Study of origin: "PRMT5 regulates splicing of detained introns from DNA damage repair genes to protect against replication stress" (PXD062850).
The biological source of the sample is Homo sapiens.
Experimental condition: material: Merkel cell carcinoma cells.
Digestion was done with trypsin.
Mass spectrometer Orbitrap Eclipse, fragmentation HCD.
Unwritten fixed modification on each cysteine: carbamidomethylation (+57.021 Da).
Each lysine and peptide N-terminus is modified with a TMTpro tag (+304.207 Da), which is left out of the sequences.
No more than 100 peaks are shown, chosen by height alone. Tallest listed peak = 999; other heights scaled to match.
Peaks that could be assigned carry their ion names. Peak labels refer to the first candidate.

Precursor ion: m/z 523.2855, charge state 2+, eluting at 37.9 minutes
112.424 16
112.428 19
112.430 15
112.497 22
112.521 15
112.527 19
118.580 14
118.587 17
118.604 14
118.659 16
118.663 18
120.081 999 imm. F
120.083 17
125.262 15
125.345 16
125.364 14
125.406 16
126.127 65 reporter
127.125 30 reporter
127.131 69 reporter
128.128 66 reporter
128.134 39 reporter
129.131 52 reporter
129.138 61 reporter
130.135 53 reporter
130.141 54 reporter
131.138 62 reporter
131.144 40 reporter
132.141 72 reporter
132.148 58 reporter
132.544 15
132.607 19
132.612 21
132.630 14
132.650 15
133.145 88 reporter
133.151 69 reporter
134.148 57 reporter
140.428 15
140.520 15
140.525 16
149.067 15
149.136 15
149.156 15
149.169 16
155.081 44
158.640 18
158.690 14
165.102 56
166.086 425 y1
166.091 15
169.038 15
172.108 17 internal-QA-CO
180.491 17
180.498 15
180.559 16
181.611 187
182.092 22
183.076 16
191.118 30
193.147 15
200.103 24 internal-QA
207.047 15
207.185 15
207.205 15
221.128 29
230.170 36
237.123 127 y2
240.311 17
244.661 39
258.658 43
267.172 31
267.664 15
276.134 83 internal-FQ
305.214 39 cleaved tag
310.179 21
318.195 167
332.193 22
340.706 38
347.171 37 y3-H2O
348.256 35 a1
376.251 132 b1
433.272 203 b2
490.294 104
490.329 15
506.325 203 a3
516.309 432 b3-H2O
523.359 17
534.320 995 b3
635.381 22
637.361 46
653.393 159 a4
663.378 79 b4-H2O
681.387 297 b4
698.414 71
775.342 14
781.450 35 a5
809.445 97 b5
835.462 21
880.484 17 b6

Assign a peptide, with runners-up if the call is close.
AGTFQAF (fairly confident)

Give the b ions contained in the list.
b1, b2, b3, b4, b5 and b6.

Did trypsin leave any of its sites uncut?
No.

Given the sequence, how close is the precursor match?
Expected m/z 523.2855; deviation 0.0 ppm.